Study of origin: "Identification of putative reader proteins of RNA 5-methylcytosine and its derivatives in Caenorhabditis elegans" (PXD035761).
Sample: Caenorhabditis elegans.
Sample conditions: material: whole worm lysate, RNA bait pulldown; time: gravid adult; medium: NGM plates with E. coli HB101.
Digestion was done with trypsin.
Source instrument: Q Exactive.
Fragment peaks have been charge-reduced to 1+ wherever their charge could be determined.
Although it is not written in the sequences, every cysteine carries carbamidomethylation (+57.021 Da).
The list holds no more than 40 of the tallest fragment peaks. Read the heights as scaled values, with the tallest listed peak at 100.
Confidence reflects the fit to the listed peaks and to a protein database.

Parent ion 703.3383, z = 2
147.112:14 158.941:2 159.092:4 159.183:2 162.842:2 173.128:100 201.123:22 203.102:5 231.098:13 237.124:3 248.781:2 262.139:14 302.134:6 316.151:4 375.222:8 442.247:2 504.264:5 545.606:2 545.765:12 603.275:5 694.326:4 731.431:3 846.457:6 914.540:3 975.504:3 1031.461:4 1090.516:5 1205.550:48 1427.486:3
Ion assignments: 147.11 = y1, 173.13 = a2, 201.12 = b2, 262.14 = y2, 316.15 = b3, 375.22 = y3, 504.26 = y4, 545.77 = y9^2+, 603.28 = y10^2+, 694.33 = precursor-18^2+, 731.43 = y6, 846.46 = y7, 975.50 = y8, 1031.46 = b9, 1090.52 = y9, 1205.55 = y10
Candidate peptides: {"SLDDEDKVELDK": "99%"}
Formula: C58H96N14O26; Explained intensity: 83%; Protein: E3 ubiquitin-protein ligase RBBP6 (rbpl-1, O62235); Protein positions: 846-857; Protein's organism: Caenorhabditis elegans; Neutral mass: 1404.662 Da; Order not shown by the fragments: S1-L2, K7-V8